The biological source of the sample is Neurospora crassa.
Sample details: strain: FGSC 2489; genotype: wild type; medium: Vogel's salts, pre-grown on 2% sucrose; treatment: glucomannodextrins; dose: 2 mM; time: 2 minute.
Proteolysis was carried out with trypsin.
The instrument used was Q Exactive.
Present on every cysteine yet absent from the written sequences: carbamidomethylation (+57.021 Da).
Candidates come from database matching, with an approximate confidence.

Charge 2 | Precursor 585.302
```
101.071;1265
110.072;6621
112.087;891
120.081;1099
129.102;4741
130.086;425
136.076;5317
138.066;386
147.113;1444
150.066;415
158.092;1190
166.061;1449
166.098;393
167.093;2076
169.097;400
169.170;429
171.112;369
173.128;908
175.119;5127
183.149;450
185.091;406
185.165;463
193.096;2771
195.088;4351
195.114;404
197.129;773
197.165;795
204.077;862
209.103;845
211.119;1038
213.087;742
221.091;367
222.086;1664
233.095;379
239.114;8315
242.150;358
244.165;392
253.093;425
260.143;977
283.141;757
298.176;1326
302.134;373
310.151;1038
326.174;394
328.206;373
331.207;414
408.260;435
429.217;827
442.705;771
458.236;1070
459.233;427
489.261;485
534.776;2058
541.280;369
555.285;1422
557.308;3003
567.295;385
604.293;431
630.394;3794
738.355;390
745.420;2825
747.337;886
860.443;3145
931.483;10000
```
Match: THADDSVLVGR 0.99
Molecular formula: C48H80N16O18
Calculated mass: 1168.5836 Da
Explained intensity: 48%
Bond coverage: 7 of 10
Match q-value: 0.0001
Source protein: pH-response transcription factor pacc-1 (pacc-1, Q7RVQ8)
Residues: 182-192
Species: Neurospora crassa
Measured neutral mass: 1168.589 Da
Residues whose order the peaks leave open: S6-L8, V9-G10
Fragment annotation: y1 = 175.119, y3 = 331.207, y6 = 630.394, y7 = 745.420, y8 = 860.443, y9 = 931.483, y10(2+) = 534.776, b2 = 239.114, b3 = 310.151, y1-NH3 = 158.092, a2 = 211.119, internal HA = 209.103, internal DSV = 302.134, Imm-H = 110.072, Imm-R-NH3 = 112.087